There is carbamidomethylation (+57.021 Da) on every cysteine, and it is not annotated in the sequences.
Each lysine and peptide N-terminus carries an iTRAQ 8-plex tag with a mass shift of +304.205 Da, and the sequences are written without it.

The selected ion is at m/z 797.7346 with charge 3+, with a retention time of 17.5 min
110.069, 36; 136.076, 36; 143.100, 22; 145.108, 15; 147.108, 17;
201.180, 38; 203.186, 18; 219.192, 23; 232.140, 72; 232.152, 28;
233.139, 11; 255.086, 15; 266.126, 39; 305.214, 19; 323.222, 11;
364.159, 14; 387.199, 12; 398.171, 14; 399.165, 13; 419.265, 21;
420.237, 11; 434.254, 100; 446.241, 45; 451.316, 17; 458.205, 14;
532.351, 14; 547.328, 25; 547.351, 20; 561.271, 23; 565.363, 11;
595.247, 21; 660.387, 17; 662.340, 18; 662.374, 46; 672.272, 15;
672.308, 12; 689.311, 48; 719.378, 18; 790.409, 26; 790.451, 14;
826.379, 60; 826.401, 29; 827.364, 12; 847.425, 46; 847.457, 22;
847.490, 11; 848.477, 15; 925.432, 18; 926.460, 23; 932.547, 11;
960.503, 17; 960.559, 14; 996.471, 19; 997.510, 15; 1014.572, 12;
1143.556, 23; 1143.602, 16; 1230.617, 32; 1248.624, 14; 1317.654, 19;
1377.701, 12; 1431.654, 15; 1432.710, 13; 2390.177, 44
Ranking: {"EIN(deam)GAGINSSFAVHQDVDGR": 0.99}
Chemical formula: C94[13C]7H159N30[15N]O36; Monoisotopic mass: 2390.1769 Da; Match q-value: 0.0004; Neutral mass: 2390.182 Da; Residues whose order the peaks leave open: I2-N3, N8-S10, V17-D18, G19-R20
Explained peaks:
110.069, 36 "H immonium"; 136.076, 36 "unknown"; 143.100, 22 "unknown"; 145.108, 15 "unknown"; 147.108, 17 "unknown";
201.180, 38 "unknown"; 203.186, 18 "unknown"; 219.192, 23 "unknown"; 232.140, 72 "y2"; 232.152, 28 "unknown";
233.139, 11 "unknown"; 255.086, 15 "unknown"; 266.126, 39 "internal HQ"; 305.214, 19 "whole tag"; 323.222, 11 "unknown";
364.159, 14 "unknown"; 387.199, 12 "unknown"; 398.171, 14 "unknown"; 399.165, 13 "unknown"; 419.265, 21 "unknown";
420.237, 11 "unknown"; 434.254, 100 "b1"; 446.241, 45 "y4"; 451.316, 17 "unknown"; 458.205, 14 "unknown";
532.351, 14 "unknown"; 547.328, 25 "unknown"; 547.351, 20 "unknown"; 561.271, 23 "y5"; 565.363, 11 "unknown";
595.247, 21 "unknown"; 660.387, 17 "unknown"; 662.340, 18 "unknown"; 662.374, 46 "b3"; 672.272, 15 "unknown";
672.308, 12 "y6-NH3"; 689.311, 48 "y6"; 719.378, 18 "b4"; 790.409, 26 "b5"; 790.451, 14 "unknown";
826.379, 60 "y7"; 826.401, 29 "unknown"; 827.364, 12 "unknown"; 847.425, 46 "unknown"; 847.457, 22 "b6";
847.490, 11 "unknown"; 848.477, 15 "unknown"; 925.432, 18 "y8"; 926.460, 23 "unknown"; 932.547, 11 "unknown";
960.503, 17 "unknown"; 960.559, 14 "unknown"; 996.471, 19 "y9"; 997.510, 15 "unknown"; 1014.572, 12 "unknown";
1143.556, 23 "y10"; 1143.602, 16 "b9-H2O"; 1230.617, 32 "b10-H2O"; 1248.624, 14 "b10"; 1317.654, 19 "unknown";
1377.701, 12 "b11-H2O"; 1431.654, 15 "y13"; 1432.710, 13 "unknown"; 2390.177, 44 "unknown"

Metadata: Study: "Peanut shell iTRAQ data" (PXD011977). The sample was taken from Arachis hypogaea. Experimental condition: run type: fraction series; material: shell; extract: high-pH reversed-phase peptide fraction; itraq channels: mixed treatment conditions. Proteins were cut into peptides with trypsin. Instrument for these spectra: TripleTOF 5600.